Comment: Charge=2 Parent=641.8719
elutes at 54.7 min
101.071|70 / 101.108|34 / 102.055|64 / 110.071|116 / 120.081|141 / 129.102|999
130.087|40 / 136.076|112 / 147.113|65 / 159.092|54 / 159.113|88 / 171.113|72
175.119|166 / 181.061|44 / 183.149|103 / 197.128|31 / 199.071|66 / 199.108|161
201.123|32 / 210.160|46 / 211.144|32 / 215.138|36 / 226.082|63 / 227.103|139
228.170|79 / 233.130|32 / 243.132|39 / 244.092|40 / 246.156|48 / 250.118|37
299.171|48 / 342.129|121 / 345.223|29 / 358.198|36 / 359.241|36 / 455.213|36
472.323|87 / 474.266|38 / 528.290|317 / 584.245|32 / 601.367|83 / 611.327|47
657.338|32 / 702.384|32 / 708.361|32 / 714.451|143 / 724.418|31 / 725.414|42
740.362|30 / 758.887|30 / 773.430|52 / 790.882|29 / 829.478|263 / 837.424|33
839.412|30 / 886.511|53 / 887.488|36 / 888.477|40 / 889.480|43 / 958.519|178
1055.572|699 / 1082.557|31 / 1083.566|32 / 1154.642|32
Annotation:
175.119,y1 +R
246.156,y2 +A
359.241,y3 +L
472.323,y4 +L
601.367,y5 +E
714.451,y6 +L
829.478,y7 +D
958.519,y8 +E
1055.572,y9 +P
528.290,y9++
1154.642,y10 +V
228.170,b2 +KV
210.160,b2-H2O
211.144,b2-NH3
101.108,a1
342.129,int(PED)
455.213,int(PEDL)
102.055,E immonium
Proposed sequence: KVPEDLELLAR
Conf.: 99%
Close rivals: none close
Chemical formula: C57H99N15O18
Calculated monoisotopic mass: 1281.7293 Da
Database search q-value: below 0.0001
Organism: Drosophila melanogaster
Precursor neutral mass: 1281.729 Da
Residues whose order the peaks leave open: none

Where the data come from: Organism(s): Drosophila melanogaster. The enzyme used for digestion was trypsin. Spectra were acquired by HCD fragmentation; the instrument was Q Exactive.